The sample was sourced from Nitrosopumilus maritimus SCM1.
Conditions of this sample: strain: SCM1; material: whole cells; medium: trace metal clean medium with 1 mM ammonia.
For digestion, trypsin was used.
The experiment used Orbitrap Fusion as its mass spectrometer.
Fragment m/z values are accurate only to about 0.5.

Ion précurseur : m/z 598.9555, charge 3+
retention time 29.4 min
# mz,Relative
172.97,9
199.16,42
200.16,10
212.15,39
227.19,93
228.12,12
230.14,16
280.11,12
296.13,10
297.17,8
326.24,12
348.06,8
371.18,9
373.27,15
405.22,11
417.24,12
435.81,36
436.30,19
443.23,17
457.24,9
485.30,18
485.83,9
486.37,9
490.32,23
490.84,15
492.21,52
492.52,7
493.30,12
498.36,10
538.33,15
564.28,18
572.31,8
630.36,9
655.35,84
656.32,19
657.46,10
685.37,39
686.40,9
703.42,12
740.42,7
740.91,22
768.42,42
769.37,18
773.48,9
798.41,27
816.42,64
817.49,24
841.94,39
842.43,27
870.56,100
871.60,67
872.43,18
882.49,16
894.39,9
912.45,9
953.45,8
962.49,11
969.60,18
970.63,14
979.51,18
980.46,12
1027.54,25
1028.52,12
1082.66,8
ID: GTHLEFMPNIYSGSGGK [0.99]
Modified residues: none | Molecular formula: C79H119N21O25S | Error: +2.2 ppm | Matched intensity: 38% | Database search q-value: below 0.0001 | Order not fixed by the main ion series: G1-H3, L4-E5, G13-K17
Annotation:
- b3, 296.13
- y5, 405.22
- b8++, 457.24
- y10++, 490.32
- y6, 492.21
- b5, 538.33
- y7, 655.35
- y7 isotope, 656.32
- b6, 685.37
- b6 isotope, 686.40
- y8, 768.42
- y8 isotope, 769.37
- b7-H2O, 798.41
- b7, 816.42
- b7 isotope, 817.49
- y9, 882.49
- y10-NH3, 962.49
- y10, 979.51
- y10 isotope, 980.46
- b9, 1027.54
- b9 isotope, 1028.52